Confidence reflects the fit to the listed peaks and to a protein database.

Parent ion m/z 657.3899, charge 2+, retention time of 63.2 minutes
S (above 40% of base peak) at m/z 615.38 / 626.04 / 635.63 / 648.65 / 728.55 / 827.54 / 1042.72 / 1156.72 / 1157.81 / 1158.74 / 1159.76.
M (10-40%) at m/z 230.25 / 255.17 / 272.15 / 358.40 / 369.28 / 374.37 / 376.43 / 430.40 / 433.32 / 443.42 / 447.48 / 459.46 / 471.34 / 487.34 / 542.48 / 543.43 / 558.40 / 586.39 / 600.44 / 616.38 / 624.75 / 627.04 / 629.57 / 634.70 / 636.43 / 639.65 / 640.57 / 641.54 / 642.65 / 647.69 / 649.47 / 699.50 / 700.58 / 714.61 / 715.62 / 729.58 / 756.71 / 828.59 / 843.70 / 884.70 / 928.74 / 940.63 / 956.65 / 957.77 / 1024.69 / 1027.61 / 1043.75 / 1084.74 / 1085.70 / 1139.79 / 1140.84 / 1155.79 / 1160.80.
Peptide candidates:
1. (+229.16)-GSLQIVTNPR (prob. 0.99)
Precursor error: -1.0 ppm
Intensity explained: 40%
Backbone bonds with an ion: 8 of 9
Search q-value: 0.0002
Protein's organism: Synechococcus elongatus
Measured neutral mass: 1312.765 Da
Residues the ladder does not order: V6-T7
Peak identities:
272.15	y2
586.39	y5
699.50	y6
827.54	y7
940.63	y8
1027.61	y9
374.37	b2
615.38	b4
728.55	b5
928.74	b7
1042.72	b8
1139.79	b9
255.17	y2-NH3
369.28	y3-NH3
1024.69	b8-H2O
459.46	a3
487.34	y4 or b3
648.65	p-H2O^2
616.38	b4 M+1
700.58	y6 M+1
729.58	b5 M+1
828.59	y7 M+1
1043.75	b8 M+1
1140.84	b9 M+1

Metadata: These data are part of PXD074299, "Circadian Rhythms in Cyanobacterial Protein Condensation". The sample under study is from Synechococcus elongatus PCC 7942 = FACHB-805. Recorded for this sample: strain: PCC 7942; time: dusk; extract: insoluble pellet fraction. The enzyme used for digestion was trypsin. Fragment spectra were generated by CID and measured on Orbitrap Fusion Lumos. Low-resolution MS/MS; allow 0.5 m/z on fragment masses.